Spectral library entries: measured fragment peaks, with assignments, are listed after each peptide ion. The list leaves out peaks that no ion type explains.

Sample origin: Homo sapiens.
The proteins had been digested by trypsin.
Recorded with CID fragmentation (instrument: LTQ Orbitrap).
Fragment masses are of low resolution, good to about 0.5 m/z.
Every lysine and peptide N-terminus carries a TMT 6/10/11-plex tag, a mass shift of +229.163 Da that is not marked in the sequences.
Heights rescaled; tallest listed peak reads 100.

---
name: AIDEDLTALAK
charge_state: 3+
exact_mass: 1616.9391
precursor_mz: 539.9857
peaks:
  - mz: 366.85
    intensity: 2
    ion: "y5++"
  - mz: 376.20
    intensity: 42
    ion: "y1"
  - mz: 377.09
    intensity: 5
    ion: "y1 isotope"
  - mz: 447.29
    intensity: 37
    ion: "y2"
  - mz: 448.17
    intensity: 7
    ion: "y2 isotope"
  - mz: 520.88
    intensity: 51
    ion: "b8-H2O++"
  - mz: 530.17
    intensity: 12
    ion: "b8++"
  - mz: 560.23
    intensity: 14
    ion: "y3"
  - mz: 561.22
    intensity: 3
    ion: "y3 isotope"
  - mz: 586.54
    intensity: 95
    ion: "b9++"
  - mz: 621.91
    intensity: 100
    ion: "b10++"
  - mz: 886.28
    intensity: 3
    ion: "b6"
  - mz: 1058.53
    intensity: 3
    ion: "b8"
Estimated confidence: very high

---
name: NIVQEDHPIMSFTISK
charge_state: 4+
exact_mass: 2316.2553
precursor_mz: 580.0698
peaks:
  - mz: 288.79
    intensity: 7
    ion: "y3++"
  - mz: 376.24
    intensity: 39
    ion: "y1"
  - mz: 377.20
    intensity: 6
    ion: "y1 isotope"
  - mz: 463.32
    intensity: 100
    ion: "y2"
  - mz: 464.31
    intensity: 21
    ion: "y2 isotope"
  - mz: 569.38
    intensity: 6
    ion: "y8-H2O++"
  - mz: 576.37
    intensity: 4
    ion: "y3"
  - mz: 638.38
    intensity: 6
    ion: "b9++"
  - mz: 747.69
    intensity: 17
    ion: "b11++"
  - mz: 812.07
    intensity: 8
    ion: "b12-H2O++"
  - mz: 821.38
    intensity: 36
    ion: "b12++"
  - mz: 862.84
    intensity: 72
    ion: "b13-H2O++ or b13-NH3++"
  - mz: 871.35
    intensity: 38
    ion: "b13++"
Estimated confidence: very high

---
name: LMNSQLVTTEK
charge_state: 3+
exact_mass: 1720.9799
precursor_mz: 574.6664
peaks:
  - mz: 376.30
    intensity: 78
    ion: "y1"
  - mz: 377.23
    intensity: 14
    ion: "y1 isotope"
  - mz: 458.88
    intensity: 34
    ion: "b6++"
  - mz: 505.31
    intensity: 50
    ion: "y2"
  - mz: 506.36
    intensity: 5
    ion: "y2 isotope"
  - mz: 508.38
    intensity: 71
    ion: "b7++"
  - mz: 558.96
    intensity: 67
    ion: "b8++"
  - mz: 568.62
    intensity: 35
    ion: "precursor-H2O+++"
  - mz: 600.44
    intensity: 100
    ion: "b9-H2O++"
  - mz: 606.22
    intensity: 32
    ion: "y3"
  - mz: 609.32
    intensity: 23
    ion: "b9++"
  - mz: 665.03
    intensity: 73
    ion: "b10-H2O++"
  - mz: 673.94
    intensity: 37
    ion: "b10++"
  - mz: 707.35
    intensity: 45
    ion: "y4"
  - mz: 708.34
    intensity: 11
    ion: "y4 isotope"
  - mz: 803.36
    intensity: 5
    ion: "b5"
  - mz: 806.54
    intensity: 4
    ion: "y5"
  - mz: 916.39
    intensity: 8
    ion: "b6"
  - mz: 917.32
    intensity: 4
    ion: "b6 isotope"
  - mz: 1015.46
    intensity: 13
    ion: "b7"
  - mz: 1016.49
    intensity: 5
    ion: "b7 isotope"
Estimated confidence: very high

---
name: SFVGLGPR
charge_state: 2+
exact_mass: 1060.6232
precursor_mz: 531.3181
peaks:
  - mz: 175.12
    intensity: 9
    ion: "y1"
  - mz: 255.06
    intensity: 28
    ion: "y2-NH3"
  - mz: 272.09
    intensity: 7
    ion: "y2"
  - mz: 289.14
    intensity: 12
    ion: "a1"
  - mz: 312.13
    intensity: 60
    ion: "y3-NH3"
  - mz: 317.19
    intensity: 24
    ion: "b1"
  - mz: 329.18
    intensity: 6
    ion: "y3"
  - mz: 436.20
    intensity: 10
    ion: "a2"
  - mz: 442.12
    intensity: 9
    ion: "y4"
  - mz: 464.29
    intensity: 35
    ion: "b2"
  - mz: 465.33
    intensity: 6
    ion: "b2 isotope"
  - mz: 499.15
    intensity: 22
    ion: "y5"
  - mz: 522.41
    intensity: 85
    ion: "precursor-H2O++"
  - mz: 535.22
    intensity: 7
    ion: "a3"
  - mz: 563.24
    intensity: 42
    ion: "b3"
  - mz: 564.25
    intensity: 8
    ion: "b3 isotope"
  - mz: 598.29
    intensity: 17
    ion: "y6"
  - mz: 620.33
    intensity: 85
    ion: "b4"
  - mz: 621.39
    intensity: 11
    ion: "b4 isotope"
  - mz: 733.37
    intensity: 100
    ion: "b5"
  - mz: 734.40
    intensity: 20
    ion: "b5 isotope"
  - mz: 745.38
    intensity: 45
    ion: "y7"
  - mz: 746.35
    intensity: 9
    ion: "y7 isotope"
  - mz: 790.31
    intensity: 92
    ion: "b6"
  - mz: 791.32
    intensity: 25
    ion: "b6 isotope"
Estimated confidence: very high

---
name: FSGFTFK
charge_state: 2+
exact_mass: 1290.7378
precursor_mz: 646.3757
peaks:
  - mz: 349.22
    intensity: 21
    ion: "a1"
  - mz: 376.24
    intensity: 41
    ion: "y1"
  - mz: 377.16
    intensity: 46
    ion: "b1"
  - mz: 378.09
    intensity: 5
    ion: "b1 isotope"
  - mz: 436.20
    intensity: 10
    ion: "a2"
  - mz: 464.23
    intensity: 32
    ion: "b2"
  - mz: 521.16
    intensity: 20
    ion: "b3"
  - mz: 523.28
    intensity: 37
    ion: "y2"
  - mz: 624.47
    intensity: 85
    ion: "y3"
  - mz: 637.40
    intensity: 52
    ion: "precursor-H2O++"
  - mz: 668.31
    intensity: 30
    ion: "b4"
  - mz: 669.49
    intensity: 4
    ion: "b4 isotope"
  - mz: 769.30
    intensity: 24
    ion: "b5"
  - mz: 770.37
    intensity: 5
    ion: "b5 isotope"
  - mz: 771.37
    intensity: 19
    ion: "y4"
  - mz: 772.46
    intensity: 9
    ion: "y4 isotope"
  - mz: 828.33
    intensity: 37
    ion: "y5"
  - mz: 829.39
    intensity: 13
    ion: "y5 isotope"
  - mz: 888.40
    intensity: 5
    ion: "a6"
  - mz: 915.51
    intensity: 100
    ion: "y6"
  - mz: 916.62
    intensity: 33
    ion: "y6 isotope"
Estimated confidence: very high